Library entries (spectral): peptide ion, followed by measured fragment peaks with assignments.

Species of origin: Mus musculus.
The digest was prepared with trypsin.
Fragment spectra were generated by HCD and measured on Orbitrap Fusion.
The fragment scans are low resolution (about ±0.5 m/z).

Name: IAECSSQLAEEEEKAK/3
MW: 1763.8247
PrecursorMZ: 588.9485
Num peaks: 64
129.13 347 y1-18
136.08 189
147.11 180 y1
157.12 742 a2
173.10 184
185.11 572 b2
200.12 129
201.11 288 y2-17
215.05 96
216.12 134
218.18 165 y2
266.15 102
303.17 95
304.14 122
314.19 96 b3
346.20 165 y3
388.16 102
389.18 97
406.15 112
422.34 125
423.28 76
448.83 98
475.32 157 y4
499.25 105
517.20 123 b10^2
553.31 162
579.00 118 y10-18^2
582.54 103
604.39 204 y5
620.47 118
631.48 196 y11^2
674.85 104 y12^2
675.49 107
678.50 87
719.34 193 b7
726.56 373 y13^2
733.41 284 y6
734.37 409
782.12 301 y14-18^2
791.07 633 y14^2
817.56 116 y15-18^2
826.61 832 y15^2
827.41 177
844.40 111 y7-18
862.43 460 y7
863.44 235 y7 isotope
901.41 39
915.42 80
933.50 999 y8
934.45 495 y8 isotope
935.41 78
1025.49 57
1026.58 44
1028.51 53 y9-18
1046.59 510 y9
1047.57 314 y9 isotope
1048.50 74
1126.56 60
1157.61 74 y10-17
1174.62 103 y10
1175.62 89 y10 isotope
1261.63 113 y11
1262.66 57 y11 isotope
1348.68 59 y12
How sure: confident

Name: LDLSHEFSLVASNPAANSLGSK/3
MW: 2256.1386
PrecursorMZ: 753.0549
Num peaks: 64
129.12 275 y1-18
136.05 233
159.05 178
173.10 136
185.09 158
187.14 283
201.13 181 a2
213.17 110
231.20 162
233.19 105
240.14 140
258.08 123
326.19 87
355.13 80
389.27 74
422.96 632 y9^2
441.32 93
456.23 120
462.83 224
484.19 126
491.21 116 y5
507.61 114
512.94 146
521.94 139 b9^2
557.35 98
563.23 121
571.44 110 b10^2
631.60 134
644.53 127
650.40 148 b12^2
676.35 241 y7
687.94 163
695.47 112 b6
719.45 159
737.45 228
747.44 290 y8
748.26 150 y8 isotope
808.49 250
840.63 177
844.49 999 y9
845.48 470 y9 isotope
861.61 185
887.09 287
904.91 175
911.46 224 b8-18
914.60 206
929.55 308 b8
930.52 160 b8 isotope
969.53 247
1005.62 227
1024.59 284 b9-18
1025.50 230 b9-18 isotope
1042.63 427 b9
1043.56 235 b9 isotope
1045.59 221 y11
1100.51 112
1105.50 97
1116.54 134 y12
1141.64 271 b10
1142.64 165 b10 isotope
1143.69 88
1212.73 117 b11
1213.65 82 b11 isotope
1281.63 84
How sure: confident